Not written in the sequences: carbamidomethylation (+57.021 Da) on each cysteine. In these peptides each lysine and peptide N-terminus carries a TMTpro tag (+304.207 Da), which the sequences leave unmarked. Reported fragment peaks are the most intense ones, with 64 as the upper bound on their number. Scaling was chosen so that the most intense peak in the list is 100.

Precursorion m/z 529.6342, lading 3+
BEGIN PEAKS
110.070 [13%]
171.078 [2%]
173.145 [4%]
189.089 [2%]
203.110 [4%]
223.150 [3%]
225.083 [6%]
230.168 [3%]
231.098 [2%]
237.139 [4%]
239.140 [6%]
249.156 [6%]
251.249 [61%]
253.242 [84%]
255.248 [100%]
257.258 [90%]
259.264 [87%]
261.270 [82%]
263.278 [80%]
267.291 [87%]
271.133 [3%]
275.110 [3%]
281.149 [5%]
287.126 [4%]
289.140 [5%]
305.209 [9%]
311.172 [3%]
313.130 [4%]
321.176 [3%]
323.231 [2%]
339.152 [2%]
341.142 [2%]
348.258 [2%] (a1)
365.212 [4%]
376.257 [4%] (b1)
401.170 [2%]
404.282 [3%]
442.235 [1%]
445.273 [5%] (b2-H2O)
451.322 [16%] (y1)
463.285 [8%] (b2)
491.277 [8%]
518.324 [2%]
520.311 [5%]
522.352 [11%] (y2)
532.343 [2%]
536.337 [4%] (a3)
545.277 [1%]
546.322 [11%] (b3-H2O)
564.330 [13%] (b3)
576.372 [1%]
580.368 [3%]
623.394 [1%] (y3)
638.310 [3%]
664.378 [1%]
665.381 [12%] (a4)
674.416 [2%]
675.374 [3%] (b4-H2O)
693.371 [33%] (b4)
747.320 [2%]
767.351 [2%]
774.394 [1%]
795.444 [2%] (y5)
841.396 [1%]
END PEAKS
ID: ASTEVGDTAK
Confidence: good, 90%
Modified residues: only the fixed ones
Elemental formula: C55[13C]14H117N13[15N]4O24
Calculated monoisotopic mass: 1585.8808 Da
Neutral mass: 1585.881 Da
Residues the ladder does not order: G6-D7

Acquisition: The biological source of the sample is Cricetulus griseus. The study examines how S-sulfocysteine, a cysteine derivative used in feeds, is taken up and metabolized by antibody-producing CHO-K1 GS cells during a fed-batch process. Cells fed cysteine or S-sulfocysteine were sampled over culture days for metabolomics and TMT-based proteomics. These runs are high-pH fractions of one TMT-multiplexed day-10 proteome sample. Experimental condition: run type: fraction series; strain: CHO-K1 GS; material: cells; extract: tryptic peptides, high pH reversed-phase fraction; fraction: fraction 1. Digestion protease: trypsin. Instrument: timsTOF Pro.